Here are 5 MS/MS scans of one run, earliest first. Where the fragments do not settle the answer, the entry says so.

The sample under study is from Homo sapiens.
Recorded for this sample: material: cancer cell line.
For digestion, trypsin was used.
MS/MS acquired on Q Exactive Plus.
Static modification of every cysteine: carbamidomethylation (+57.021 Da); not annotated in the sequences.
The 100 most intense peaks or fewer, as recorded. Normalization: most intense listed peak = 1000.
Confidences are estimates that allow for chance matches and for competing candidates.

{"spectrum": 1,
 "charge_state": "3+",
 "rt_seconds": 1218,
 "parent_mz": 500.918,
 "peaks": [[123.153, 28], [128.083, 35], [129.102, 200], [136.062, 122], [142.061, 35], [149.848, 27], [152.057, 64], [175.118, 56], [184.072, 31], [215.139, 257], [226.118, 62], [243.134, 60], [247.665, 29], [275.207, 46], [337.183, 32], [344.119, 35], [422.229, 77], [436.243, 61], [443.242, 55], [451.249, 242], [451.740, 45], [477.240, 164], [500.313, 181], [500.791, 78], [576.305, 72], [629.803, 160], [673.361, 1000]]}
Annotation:
- y1, 175.118
- a2, 215.139
- b2, 243.134
- y6++, 337.183
- internal-NND, 344.119
- y4, 477.240
- y5, 576.305
- y11++, 629.803
- y6, 673.361
What it could be:
* LENNDNKPVTNSR - strong

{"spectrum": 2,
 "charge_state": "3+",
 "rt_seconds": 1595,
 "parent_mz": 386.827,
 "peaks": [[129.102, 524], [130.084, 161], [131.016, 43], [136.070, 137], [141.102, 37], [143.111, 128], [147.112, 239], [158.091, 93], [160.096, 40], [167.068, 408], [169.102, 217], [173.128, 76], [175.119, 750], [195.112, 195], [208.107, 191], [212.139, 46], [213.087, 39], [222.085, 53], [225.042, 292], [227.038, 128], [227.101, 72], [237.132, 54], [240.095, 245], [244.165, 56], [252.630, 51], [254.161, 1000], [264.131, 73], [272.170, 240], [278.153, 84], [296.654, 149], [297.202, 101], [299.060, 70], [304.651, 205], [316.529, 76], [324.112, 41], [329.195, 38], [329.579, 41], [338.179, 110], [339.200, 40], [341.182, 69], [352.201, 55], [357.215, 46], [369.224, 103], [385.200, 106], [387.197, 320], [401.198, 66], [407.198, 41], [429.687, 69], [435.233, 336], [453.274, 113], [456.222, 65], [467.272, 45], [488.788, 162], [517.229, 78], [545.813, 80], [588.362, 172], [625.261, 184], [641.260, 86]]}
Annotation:
- y1-H2O, 129.102
- y1-NH3, 130.084
- y1, 147.112
- b2-NH3, 237.132
- y4++, 252.630
- b2, 254.161
- y2, 278.153
- b3, 401.198
- y3, 407.198
What it could be:
* RPM(ox)SS(ph)PEMK - moderate
* RPM(ox)S(ph)SPEMK - very weak
The fragments leave the site open.
Protein: Host cell factor 1 (HCFC1, P51610); Species: Homo sapiens

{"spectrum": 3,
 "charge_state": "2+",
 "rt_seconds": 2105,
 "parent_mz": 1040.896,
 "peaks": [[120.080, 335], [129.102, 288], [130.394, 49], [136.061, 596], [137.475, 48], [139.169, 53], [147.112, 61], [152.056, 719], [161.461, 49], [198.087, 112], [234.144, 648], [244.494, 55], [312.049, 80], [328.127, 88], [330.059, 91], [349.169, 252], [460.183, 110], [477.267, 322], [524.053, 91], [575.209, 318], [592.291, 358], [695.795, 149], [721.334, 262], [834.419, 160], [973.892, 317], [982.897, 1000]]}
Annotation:
- imm. F, 120.080
- y1-H2O, 129.102
- y1, 147.112
- b2-H3PO4, 198.087
- y2, 234.144
- y3, 349.169
- b4-H3PO4, 460.183
- y4, 477.267
- b5-H3PO4, 575.209
- y5, 592.291
- y12-H2O++, 695.795
- y6, 721.334
- y7, 834.419
What it could be:
* QS(ph)FDDNDSEELEDKDSK - moderate
* QSFDDNDS(ph)EELEDKDSK - very weak
The fragments leave the site open.
Protein: Eukaryotic translation initiation factor 5B (EIF5B, O60841); Species: Homo sapiens

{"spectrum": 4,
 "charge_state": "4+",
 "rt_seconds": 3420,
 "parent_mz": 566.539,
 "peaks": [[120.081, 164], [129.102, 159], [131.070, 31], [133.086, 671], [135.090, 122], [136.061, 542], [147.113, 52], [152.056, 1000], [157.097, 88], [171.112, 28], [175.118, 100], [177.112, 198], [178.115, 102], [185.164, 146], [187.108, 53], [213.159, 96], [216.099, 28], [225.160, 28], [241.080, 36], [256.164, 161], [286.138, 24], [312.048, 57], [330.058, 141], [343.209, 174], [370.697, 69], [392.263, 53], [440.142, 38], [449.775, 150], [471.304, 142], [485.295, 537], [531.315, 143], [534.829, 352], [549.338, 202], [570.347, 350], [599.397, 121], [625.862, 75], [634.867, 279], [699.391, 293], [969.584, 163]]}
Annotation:
- internal-AV, 171.112
- y1, 175.118
- a2, 185.164
- b2, 213.159
- internal-NT, 216.099
- internal-VAD, 286.138
- y3, 343.209
- y7++, 392.263
- y8++, 449.775
- y4, 471.304
- y9++, 485.295
- y10++, 534.829
- y11++, 570.347
- y5, 599.397
- y12-H2O++, 625.862
- y12++, 634.867
- y13++, 699.391
- y9, 969.584
What it could be:
* VLNTGS(ph)DVEEAVADALKKPAR - moderate
* VLNT(ph)GSDVEEAVADALKKPAR - very weak
The fragments leave the site open.
Protein: CLIP-associating protein 2 (CLASP2, O75122); Species: Homo sapiens

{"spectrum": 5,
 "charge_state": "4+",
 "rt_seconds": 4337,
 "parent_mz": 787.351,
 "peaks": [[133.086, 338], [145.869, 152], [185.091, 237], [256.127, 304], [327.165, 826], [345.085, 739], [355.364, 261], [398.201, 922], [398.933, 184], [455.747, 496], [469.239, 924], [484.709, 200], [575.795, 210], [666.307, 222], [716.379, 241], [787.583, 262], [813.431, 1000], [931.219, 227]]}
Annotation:
- b2, 185.091
- b3, 256.127
- b4, 327.165
- b5, 398.201
- y9++, 455.747
- b6, 469.239
- y7, 716.379
- y8, 813.431
What it could be:
* (ac)-AAAAAALSGAGT(ph)PPAGGGAGGGGAGGGGS(ph)PPGGWAVAR - very weak
* (ac)-AAAAAALS(ph)GAGTPPAGGGAGGGGAGGGGS(ph)PPGGWAVAR - very weak
* (ac)-AAAAAALS(ph)GAGT(ph)PPAGGGAGGGGAGGGGSPPGGWAVAR - very weak
The fragments leave the site open.